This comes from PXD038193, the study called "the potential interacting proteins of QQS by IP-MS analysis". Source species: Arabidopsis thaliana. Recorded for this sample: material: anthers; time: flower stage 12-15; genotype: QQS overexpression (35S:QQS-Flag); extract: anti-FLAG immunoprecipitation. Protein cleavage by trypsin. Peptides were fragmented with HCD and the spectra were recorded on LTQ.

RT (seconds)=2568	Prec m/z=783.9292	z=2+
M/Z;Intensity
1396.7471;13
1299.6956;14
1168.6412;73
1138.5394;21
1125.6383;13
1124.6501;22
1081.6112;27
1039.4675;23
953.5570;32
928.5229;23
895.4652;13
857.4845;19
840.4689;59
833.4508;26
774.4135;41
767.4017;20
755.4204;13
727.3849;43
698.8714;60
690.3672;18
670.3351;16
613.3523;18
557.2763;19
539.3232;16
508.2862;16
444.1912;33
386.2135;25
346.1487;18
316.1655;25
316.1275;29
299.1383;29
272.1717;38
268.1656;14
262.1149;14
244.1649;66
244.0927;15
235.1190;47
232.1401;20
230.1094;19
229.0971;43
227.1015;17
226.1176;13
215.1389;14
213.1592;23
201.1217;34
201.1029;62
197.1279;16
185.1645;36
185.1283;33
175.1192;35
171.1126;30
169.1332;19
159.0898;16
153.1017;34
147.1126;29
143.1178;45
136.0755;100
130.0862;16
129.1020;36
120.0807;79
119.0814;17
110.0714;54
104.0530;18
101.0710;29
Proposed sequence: AVPMSGAILNNINPR (confidence 0.99)
Chemical formula: C67H115N21O20S
Calculated monoisotopic mass: 1565.8348 Da
Mass error: +5.8 ppm
Share of listed intensity explained: 34%
Cleavages seen: 11 of 14
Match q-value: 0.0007
Fragment annotation:
m/z 1168.6412: y11
m/z 698.8714: y13 2+
m/z 840.4689: b9
m/z 143.1178: a2
m/z 727.3849: b8
m/z 272.1717: y2
m/z 175.1192: y1
m/z 153.1017: b2-H2O
m/z 444.1912: internal PMSGA
m/z 953.5570: y8
m/z 171.1126: b2
m/z 1081.6112: y10
m/z 386.2135: y3
m/z 557.2763: internal PMSGAI
m/z 104.0530: imm(M)
m/z 690.3672: y13-NH3 2+
m/z 613.3523: y5
m/z 1299.6956: y12
m/z 268.1656: b3
m/z 1396.7471: y13